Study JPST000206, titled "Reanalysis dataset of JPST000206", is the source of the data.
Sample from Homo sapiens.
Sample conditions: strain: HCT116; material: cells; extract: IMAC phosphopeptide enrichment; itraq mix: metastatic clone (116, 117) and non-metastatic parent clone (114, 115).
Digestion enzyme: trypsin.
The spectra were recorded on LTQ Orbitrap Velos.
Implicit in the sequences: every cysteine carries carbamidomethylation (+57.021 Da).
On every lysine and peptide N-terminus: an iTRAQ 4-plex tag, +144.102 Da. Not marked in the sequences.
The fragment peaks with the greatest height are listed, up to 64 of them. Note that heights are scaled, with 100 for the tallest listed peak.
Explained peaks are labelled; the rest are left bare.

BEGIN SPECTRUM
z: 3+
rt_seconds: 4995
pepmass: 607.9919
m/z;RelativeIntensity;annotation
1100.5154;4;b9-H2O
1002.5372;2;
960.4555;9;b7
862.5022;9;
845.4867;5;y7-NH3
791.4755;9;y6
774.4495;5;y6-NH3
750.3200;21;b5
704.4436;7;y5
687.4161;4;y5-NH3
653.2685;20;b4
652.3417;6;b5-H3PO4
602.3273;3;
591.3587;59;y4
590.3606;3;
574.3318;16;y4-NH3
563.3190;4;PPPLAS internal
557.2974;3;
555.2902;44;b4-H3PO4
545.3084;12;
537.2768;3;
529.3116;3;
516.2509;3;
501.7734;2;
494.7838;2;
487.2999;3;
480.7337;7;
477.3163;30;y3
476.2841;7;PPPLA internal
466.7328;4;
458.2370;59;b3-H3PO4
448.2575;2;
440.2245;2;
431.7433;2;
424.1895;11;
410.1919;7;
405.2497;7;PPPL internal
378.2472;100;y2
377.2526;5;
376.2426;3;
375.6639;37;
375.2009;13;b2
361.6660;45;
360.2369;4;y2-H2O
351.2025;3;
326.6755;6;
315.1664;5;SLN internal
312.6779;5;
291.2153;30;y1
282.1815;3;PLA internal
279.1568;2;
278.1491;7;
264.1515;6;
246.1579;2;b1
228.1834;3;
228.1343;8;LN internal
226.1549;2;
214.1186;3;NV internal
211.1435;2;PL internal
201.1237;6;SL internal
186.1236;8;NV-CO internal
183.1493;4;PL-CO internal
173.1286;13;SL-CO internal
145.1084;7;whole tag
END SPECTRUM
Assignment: TET(ph)PPPLASLNVSK (99%)
PTMs: phosphorylation on T3
Elemental formula: C72[13C]6H133N18[15N]2O27P
Calculated mass: 1820.9529 Da
Share of listed intensity explained: 72%
Bond coverage: 11 of 13
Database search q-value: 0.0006
Protein's organism: Homo sapiens